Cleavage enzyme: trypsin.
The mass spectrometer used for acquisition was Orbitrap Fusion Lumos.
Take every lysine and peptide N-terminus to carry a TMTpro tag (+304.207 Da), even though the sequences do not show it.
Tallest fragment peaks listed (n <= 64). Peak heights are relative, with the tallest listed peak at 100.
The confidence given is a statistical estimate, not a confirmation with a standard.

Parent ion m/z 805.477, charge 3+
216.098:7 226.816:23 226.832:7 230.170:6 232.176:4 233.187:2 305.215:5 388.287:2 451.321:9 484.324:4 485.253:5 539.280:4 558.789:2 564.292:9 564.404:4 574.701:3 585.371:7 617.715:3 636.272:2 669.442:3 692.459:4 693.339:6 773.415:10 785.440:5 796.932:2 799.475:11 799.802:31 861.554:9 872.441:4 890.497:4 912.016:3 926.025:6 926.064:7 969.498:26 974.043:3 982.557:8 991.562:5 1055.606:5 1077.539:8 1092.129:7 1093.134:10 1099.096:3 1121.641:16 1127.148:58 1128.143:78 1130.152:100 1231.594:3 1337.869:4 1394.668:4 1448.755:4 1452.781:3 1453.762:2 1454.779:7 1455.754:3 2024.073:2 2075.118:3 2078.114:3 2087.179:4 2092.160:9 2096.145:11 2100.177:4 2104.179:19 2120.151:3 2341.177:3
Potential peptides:
1. GSDELRDKVNGALK [almost certain]
Mods: only the fixed ones; Formula: C86[13C]21H183N23[15N]6O32; Calculated mass: 2413.4111 Da; Share of listed intensity explained: 21%; Residues the ladder does not order: G1-D3, L5-D7, K8-N10
Fragment annotation:
* 799.802 = precursor-NH3^3
* 799.475 = precursor-H2O^3
* 451.321 = y(1)
* 564.292 = b(3)
* 861.554 = y(10)^2
* 982.557 = b(13)^2
* 1077.539 = b(7)
* 926.064 = y(11)^2
* 926.025 = b(12)^2
* 693.339 = b(4)
* 305.215 = whole tag
* 539.280 = b(7)^2
* 564.404 = y(2)
* 692.459 = y(4)
* 1337.869 = y(7)
* 890.497 = b(11)^2
* 617.715 = y(11)^3
* 669.442 = y(7)^2
* 974.043 = b(13)-NH3^2